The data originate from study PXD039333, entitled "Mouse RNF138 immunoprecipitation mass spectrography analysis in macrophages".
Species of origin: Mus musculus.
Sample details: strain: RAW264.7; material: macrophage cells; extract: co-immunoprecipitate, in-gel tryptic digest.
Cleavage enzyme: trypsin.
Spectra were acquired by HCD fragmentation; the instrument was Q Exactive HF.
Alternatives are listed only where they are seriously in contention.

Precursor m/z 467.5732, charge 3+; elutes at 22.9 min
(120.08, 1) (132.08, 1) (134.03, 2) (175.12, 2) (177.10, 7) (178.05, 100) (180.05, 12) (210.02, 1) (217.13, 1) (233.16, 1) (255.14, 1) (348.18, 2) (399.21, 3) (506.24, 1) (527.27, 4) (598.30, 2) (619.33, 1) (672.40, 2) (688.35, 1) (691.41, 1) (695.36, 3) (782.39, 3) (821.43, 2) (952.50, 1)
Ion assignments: 120.08 -> imm(F), 175.12 -> y1, 177.10 -> a1, 348.18 -> y6^2, 399.21 -> y3, 506.24 -> b4, 527.27 -> y4, 598.30 -> y5, 619.33 -> b5, 688.35 -> b6-H2O, 695.36 -> y6, 782.39 -> y7, 952.50 -> y9
First choice: (cam)-FPFGISPAQSHR, likely
Observed mass: 1399.698 Da